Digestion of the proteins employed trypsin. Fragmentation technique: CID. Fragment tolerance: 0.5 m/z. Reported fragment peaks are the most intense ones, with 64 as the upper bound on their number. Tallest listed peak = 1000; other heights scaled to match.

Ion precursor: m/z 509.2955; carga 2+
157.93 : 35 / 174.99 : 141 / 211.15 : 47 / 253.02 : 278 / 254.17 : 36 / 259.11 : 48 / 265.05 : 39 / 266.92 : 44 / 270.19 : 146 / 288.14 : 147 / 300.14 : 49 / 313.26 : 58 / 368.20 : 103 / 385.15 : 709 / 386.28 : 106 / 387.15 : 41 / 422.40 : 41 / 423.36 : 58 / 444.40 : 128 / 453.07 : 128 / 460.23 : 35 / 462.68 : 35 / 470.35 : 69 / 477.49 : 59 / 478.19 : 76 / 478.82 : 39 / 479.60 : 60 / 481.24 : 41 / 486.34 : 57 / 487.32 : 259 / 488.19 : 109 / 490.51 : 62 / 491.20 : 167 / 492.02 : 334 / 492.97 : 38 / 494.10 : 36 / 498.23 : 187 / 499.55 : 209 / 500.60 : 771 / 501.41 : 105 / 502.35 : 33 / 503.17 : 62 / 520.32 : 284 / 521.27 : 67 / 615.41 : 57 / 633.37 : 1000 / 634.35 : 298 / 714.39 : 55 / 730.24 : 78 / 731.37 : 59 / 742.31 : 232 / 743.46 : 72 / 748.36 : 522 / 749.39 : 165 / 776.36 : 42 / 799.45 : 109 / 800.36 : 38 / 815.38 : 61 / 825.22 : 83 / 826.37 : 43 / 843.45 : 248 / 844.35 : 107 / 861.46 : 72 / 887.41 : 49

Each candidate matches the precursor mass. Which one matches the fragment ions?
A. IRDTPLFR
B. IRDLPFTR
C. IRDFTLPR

Answer: B
The b and y ions that match come to 10 for A, 12 for B and 10 for C.

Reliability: 0.99
Matched peaks: y5 at 633.37 | p-H2O 2+ at 500.60 | b3 at 385.15 | y6 at 748.36 | y5 M+1 at 634.35 | y4 at 520.32 | b2-NH3 at 253.02 | b7 at 843.45 | b6 at 742.31 | b4 at 498.23 | y6 M+1 at 749.39 | b2 at 270.19 | y1 at 174.99 | y7 2+ at 453.07 | b7 M+1 at 844.35 | b3 M+1 at 386.28 | b3-NH3 at 368.20 | b6 M+1 at 743.46 | y4 M+1 at 521.27 | y4-NH3 at 503.17 | y5-H2O at 615.41 | a6 at 714.39 | y7-NH3 at 887.41 | y2-NH3 at 259.11 | b4-NH3 at 481.24